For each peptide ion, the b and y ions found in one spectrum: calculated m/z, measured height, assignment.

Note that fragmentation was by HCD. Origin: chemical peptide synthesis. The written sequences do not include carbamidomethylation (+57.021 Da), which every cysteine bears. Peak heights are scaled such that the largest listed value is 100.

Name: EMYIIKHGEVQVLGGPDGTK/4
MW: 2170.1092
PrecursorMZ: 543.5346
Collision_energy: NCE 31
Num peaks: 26
147.113 13 y1
248.160 3 y2
259.134 12 y5^2+
261.090 8 b2
287.645 3 y6^2+
305.182 12 y3
316.156 1 y7^2+
372.698 3 y8^2+
420.209 4 y4
424.154 8 b3
514.278 2 b13^3+
517.262 16 y5
535.796 2 y11^2+
537.238 4 b4
551.273 2 b9^2+
574.283 12 y6
600.317 14 y12^2+
600.808 10 b10^2+
631.305 100 y7
650.322 5 b5
664.837 19 b11^2+
697.357 3 y14^2+
714.371 17 b12^2+
744.389 18 y8
778.417 4 b6
874.489 3 y17^2+

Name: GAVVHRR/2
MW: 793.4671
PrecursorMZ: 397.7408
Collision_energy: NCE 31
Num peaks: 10
129.066 24 b2
175.119 100 y1
228.134 52 b3
284.177 21 y4^2+
331.220 6 y2
333.712 22 y5^2+
468.279 22 y3
567.347 12 y4
620.363 22 b6
666.416 6 y5

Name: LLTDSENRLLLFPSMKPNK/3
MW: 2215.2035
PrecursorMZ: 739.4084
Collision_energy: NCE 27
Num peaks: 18
131.081 8 y2^2+
147.113 41 y1
227.175 19 b2
261.156 22 y2
358.208 21 y3
401.218 48 y7^2+
474.752 18 y8^2+
486.303 13 y4
521.780 16 b9^2+
578.322 23 b10^2+
617.344 14 y5
704.376 28 y6
801.429 100 y7
945.001 50 y16^2+
948.497 22 y8
1061.581 24 y9
1155.637 21 b10
1268.721 35 b11

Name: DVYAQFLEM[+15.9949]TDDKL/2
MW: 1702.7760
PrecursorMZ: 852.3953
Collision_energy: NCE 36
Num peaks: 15
215.103 100 b2
260.197 33 y2
375.224 26 y3
378.166 77 b3
449.203 26 b4
490.251 17 y4
577.262 6 b5
591.298 29 y5
724.330 8 b6
738.334 25 y6
867.376 21 y7
980.461 16 y8
1127.529 20 y9
1255.588 5 y10
1326.625 4 y11

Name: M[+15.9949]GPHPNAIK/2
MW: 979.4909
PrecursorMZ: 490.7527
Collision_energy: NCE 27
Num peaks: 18
147.113 100 y1
205.064 17 b2
260.197 18 y2
302.117 3 b3
325.639 4 b6^2+
331.234 5 y3
340.198 3 y6^2+
361.158 29 b7^2+
388.724 38 y7^2+
417.235 18 y8^2+
439.176 49 b4
542.330 92 y5
650.271 7 b6
679.389 9 y6
721.309 98 b7
776.441 24 y7
833.463 13 y8
834.393 99 b8

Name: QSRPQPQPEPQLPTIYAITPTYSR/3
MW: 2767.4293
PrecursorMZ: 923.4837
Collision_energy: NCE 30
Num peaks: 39
175.119 7 y1
216.098 3 b2
372.199 8 b3
411.714 6 b7^2+
425.214 2 y3
460.241 4 b8^2+
469.252 3 b4
524.762 9 b9^2+
573.289 6 b10^2+
597.310 19 b5
623.315 37 y5
637.318 22 b11^2+
691.869 10 y12^2+
693.860 29 b12^2+
694.363 16 b6
724.362 41 y6
742.386 5 b13^2+
748.411 3 y13^2+
792.910 6 b14^2+
822.422 51 b7
837.446 45 y7
849.452 4 b15^2+
860.967 7 y15^2+
908.484 53 y8
919.474 4 b8
930.984 3 b16^2+
966.502 6 b17^2+
1048.517 70 b9
1071.547 77 y9
1073.568 5 b19^2+
1145.570 3 b10
1184.631 15 y10
1273.628 19 b11
1285.679 13 y11
1382.731 100 y12
1386.712 36 b12
1495.816 7 y13
1584.813 3 b14
1720.927 6 y15

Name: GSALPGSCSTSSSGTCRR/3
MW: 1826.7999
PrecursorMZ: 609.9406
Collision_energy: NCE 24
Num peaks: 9
175.119 1 y1
216.098 5 b3
329.182 6 b4
426.235 1 b5
673.283 1 y12^2+
701.794 5 y13^2+
750.320 100 y14^2+
806.862 3 y15^2+
842.380 1 y16^2+